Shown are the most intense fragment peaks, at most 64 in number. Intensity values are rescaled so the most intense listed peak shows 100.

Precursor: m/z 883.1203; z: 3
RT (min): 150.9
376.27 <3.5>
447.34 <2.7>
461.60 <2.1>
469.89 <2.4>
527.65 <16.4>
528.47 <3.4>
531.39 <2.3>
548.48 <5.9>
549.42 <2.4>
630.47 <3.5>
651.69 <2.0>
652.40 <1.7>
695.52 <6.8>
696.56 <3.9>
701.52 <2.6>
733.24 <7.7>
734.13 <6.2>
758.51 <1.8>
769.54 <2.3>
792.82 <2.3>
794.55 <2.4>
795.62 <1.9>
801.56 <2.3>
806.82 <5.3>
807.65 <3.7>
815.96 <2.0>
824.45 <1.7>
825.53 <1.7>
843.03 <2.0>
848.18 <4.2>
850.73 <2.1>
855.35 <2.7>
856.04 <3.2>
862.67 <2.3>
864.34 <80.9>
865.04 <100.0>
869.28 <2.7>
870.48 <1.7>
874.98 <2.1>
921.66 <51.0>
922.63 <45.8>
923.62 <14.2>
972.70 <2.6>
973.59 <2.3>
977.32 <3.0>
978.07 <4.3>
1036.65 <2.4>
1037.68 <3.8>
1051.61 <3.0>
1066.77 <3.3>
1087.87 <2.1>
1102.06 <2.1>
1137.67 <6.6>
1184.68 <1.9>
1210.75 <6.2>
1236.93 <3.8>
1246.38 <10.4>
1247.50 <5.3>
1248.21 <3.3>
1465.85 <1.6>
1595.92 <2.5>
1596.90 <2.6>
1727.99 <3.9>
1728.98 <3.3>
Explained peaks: 376.27 y1, 447.34 y2, 548.48 y3, 921.66 y6, 469.89 b7^2+, 527.65 b8^2+, 651.69 b10^2+, 733.24 b11^2+, 864.34 b13^2+, 977.32 b15^2+, 531.39 y3-NH3, 1137.67 b9-NH3, 549.42 y3 13C
Peptide candidates:
1) (tmt)-PATGRPEDTFYFDPEFTAK(tmt) 99%
Elemental formula: C117[13C]8H181N25[15N]2O36
Theoretical neutral mass: 2646.3372 Da
Bond coverage: 9 of 18
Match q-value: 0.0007
Protein: Ribosomal protein S6 kinase alpha-3 (RPS6KA3, P51812)
Residues: 346-364
Neutral mass: 2646.339 Da
Residues whose order the peaks leave open: P1-E7, T9-F10, F12-D13, P14-E15

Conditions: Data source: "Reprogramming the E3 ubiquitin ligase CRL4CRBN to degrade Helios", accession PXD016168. The origin of the sample is Homo sapiens. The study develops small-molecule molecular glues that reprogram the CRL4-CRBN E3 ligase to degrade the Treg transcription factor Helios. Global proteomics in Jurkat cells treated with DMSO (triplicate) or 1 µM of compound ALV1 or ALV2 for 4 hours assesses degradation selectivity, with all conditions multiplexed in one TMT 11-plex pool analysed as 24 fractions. Sample conditions: run type: fraction series; strain: Jurkat; material: cells; health: T-cell acute lymphoblastic leukemia cell line; time: 4 hours; tmt channels: vehicle (DMSO) x3, ALV1 1 µM, ALV2 1 µM; fraction: 18. Protein digestion was performed with trypsin. The spectra come from Orbitrap Fusion Lumos, and fragmentation was by CID. Fragment tolerance: 0.5 m/z.